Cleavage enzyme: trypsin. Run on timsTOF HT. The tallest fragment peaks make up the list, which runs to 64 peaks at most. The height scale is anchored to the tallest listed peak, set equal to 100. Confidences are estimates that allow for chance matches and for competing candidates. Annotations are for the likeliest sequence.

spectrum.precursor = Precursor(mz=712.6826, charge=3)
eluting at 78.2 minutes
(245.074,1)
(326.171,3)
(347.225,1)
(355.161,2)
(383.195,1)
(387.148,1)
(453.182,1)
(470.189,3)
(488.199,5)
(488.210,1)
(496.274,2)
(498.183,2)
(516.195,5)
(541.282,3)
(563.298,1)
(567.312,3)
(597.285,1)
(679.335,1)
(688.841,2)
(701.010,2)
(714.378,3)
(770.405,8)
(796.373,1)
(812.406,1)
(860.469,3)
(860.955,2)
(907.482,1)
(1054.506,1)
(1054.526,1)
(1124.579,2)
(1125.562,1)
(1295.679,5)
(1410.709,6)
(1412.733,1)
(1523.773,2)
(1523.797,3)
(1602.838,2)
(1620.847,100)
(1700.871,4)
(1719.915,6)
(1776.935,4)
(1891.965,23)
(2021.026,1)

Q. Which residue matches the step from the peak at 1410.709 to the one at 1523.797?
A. The gap comes to 113.088. The residue that fits is leucine or isoleucine (L/I), residue mass 113.084.

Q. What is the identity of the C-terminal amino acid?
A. Lysine, symbol K.

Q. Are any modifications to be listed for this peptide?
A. Yes, this peptide carries deamidation on N3.

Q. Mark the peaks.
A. {"b_2": 245.074, "int. PLD": 326.171, "y_3": 347.225, "int. PLDG": 383.195, "a_5": 488.199, "int. PLDGI": 496.274, "b_5-H2O": 498.183, "b_5": 516.195, "y_9^2": 563.298, "int. PLDGIA": 567.312, "y_6": 770.405, "y_15^2": 860.469, "y_7": 907.482, "y_8": 1054.526, "y_9": 1125.562, "y_11": 1295.679, "y_12": 1410.709, "y_13": 1523.797, "y_14-H2O": 1602.838, "y_14": 1620.847, "y_15": 1719.915, "y_16": 1776.935, "y_17": 1891.965, "y_18": 2021.026}

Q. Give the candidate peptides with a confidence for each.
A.
* DEN(deam)GVPLDGIAFHPYYTVK (confidence 98%)

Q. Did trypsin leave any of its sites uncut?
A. Count: 0.